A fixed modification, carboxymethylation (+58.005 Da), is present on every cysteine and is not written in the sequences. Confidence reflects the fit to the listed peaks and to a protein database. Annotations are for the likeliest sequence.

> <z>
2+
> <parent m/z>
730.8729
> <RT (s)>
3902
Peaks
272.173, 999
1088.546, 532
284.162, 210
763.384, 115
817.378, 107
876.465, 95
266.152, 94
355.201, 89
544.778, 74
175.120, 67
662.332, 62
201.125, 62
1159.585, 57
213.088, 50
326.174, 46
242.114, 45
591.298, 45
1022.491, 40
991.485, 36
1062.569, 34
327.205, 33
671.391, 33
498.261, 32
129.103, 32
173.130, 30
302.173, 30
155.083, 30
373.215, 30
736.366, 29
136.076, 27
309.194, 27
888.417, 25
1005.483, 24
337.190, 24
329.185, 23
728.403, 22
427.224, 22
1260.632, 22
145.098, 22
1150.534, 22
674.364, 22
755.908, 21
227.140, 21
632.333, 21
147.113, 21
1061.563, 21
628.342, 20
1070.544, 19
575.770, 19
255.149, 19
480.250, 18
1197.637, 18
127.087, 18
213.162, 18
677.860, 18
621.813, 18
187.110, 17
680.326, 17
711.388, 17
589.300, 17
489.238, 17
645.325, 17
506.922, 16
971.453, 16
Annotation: 272.173 -> y2 | 1088.546 -> y10 | 284.162 -> b3-H2O | 763.384 -> y7 | 876.465 -> y8 | 355.201 -> b4-H2O | 544.778 -> y10(2+) | 175.120 -> y1 | 662.332 -> y6 | 201.125 -> b2 | 1159.585 -> y11 | 213.088 -> int PD | 326.174 -> int PDL | 591.298 -> y5 | 991.485 -> y9 | 498.261 -> int PDLTA | 173.130 -> a2 | 302.173 -> b3 | 373.215 -> b4 | 427.224 -> int PDLT | 1260.632 -> y12 | 1070.544 -> y10-H2O | 255.149 -> y2-NH3 | 621.813 -> y12-H2O(2+) | 645.325 -> int PDLTAF
Best match: LSTAPDLTAFGDPR
Match confidence: 0.99
Modified residues: none; Molecular formula: C64H101N17O22; Theoretical neutral mass: 1459.7307 Da; Species: Mus musculus; Order taken from the database: L1-S2, F10-D12

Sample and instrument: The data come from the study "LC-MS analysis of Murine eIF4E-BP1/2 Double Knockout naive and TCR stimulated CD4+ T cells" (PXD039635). The sample was taken from Mus musculus. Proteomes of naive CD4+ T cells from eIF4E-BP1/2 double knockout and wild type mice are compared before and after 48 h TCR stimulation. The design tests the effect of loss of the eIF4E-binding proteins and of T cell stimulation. Proteins were cut into peptides with trypsin. The mass spectrometer was Orbitrap Fusion.